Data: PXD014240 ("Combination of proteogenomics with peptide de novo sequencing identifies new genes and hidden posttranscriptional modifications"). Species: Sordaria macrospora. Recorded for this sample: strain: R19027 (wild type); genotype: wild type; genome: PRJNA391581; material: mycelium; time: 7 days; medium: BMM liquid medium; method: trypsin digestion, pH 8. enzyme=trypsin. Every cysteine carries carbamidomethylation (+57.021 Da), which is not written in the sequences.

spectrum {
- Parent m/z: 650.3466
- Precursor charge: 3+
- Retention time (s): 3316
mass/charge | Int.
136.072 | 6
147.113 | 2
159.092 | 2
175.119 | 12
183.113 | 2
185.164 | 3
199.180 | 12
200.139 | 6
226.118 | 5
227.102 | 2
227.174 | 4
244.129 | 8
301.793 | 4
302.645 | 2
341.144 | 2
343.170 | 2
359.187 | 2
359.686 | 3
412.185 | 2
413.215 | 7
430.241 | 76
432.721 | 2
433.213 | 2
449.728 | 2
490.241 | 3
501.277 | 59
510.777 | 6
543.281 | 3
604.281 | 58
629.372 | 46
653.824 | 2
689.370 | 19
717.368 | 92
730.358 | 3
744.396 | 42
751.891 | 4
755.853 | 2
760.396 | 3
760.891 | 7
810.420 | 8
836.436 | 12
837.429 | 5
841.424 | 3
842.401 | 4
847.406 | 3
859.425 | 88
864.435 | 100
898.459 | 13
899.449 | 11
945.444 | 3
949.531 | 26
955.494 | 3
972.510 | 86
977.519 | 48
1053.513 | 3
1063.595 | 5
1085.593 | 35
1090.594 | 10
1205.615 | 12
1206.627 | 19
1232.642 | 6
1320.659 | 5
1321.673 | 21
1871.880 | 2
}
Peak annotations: b7 at 864.435, b6 at 717.368, y8 at 859.425, y9 at 972.510, y4 at 430.241, y5 at 501.277, b5 at 604.281, b8 at 977.519, y6 at 629.372, y7 at 744.396, y10 at 1085.593, a6 at 689.370, y1 at 175.119, internal II-CO at 199.180, a7 at 836.436, b10 at 1205.615, b9 at 1090.594, internal DK at 244.129, y4-NH3 at 413.215, internal KA at 200.139, internal APG at 226.118, b15(2+) at 837.429, b11 at 1320.659, b13-NH3(2+) at 751.891, y8-NH3 at 842.401, internal II at 227.174, b4 at 490.241, b13(2+) at 760.396, b7-NH3 at 847.406, y8-H2O at 841.424, b6(2+) at 359.187, b7(2+) at 432.721, b5(2+) at 302.645, b3 at 343.170
Assignment: RGEFNLFIIDDKAPGTR (prob. 99%)
PTMs: none
Formula: C87H137N25O26
Calculated monoisotopic mass: 1948.0167 Da
Precursor error: +0.7 ppm
Bond coverage: 13 of 16
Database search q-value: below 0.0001
Protein match: Cholesterol oxidase (SMACR_07547, A0A8S8ZZV0)
Taxon: Sordaria macrospora